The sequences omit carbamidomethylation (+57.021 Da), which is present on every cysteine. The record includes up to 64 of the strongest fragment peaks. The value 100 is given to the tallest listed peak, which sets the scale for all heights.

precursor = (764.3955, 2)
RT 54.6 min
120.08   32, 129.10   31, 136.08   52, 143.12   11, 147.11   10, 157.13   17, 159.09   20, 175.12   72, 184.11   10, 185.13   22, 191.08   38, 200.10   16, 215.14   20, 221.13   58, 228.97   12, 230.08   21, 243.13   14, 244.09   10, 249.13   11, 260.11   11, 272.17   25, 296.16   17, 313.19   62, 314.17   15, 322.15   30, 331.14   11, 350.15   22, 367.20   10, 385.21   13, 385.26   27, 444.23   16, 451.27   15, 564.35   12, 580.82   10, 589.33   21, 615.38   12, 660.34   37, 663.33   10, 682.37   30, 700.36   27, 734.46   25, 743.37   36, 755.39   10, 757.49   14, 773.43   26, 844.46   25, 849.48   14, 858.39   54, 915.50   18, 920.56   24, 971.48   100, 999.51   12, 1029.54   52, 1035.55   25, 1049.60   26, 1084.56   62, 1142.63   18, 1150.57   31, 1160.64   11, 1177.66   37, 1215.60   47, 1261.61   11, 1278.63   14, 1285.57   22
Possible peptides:
1. LAQMILDNEDLPR (very high, 99%)
Mods: none | Molecular formula: C65H110N18O22S | Precursor mass error: +0.1 ppm | Matched intensity: 36% | Backbone bonds with an ion: 9 of 12 | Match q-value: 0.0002 | Observed mass: 1526.776 Da
Ions assigned: 175.12 -> y1, 272.17 -> y2, 385.26 -> y3, 743.37 -> y6, 858.39 -> y7, 971.48 -> y8, 1084.56 -> y9, 1215.60 -> y10, 185.13 -> b2, 313.19 -> b3, 444.23 -> b4, 663.33 -> y11-H2O++, 296.16 -> b3-NH3, 157.13 -> a2, 755.39 -> p-H2O++, 331.14 -> internal AQM

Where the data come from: The sample: organism: Metallosphaera javensis and Candidatus Micrarchaeota ARM-1; material: whole cells; treatment: co-culture with symbiont ARM-1. Protease for the digest: trypsin. The measurements used Orbitrap Exploris 480 as the mass spectrometer and HCD for fragmentation.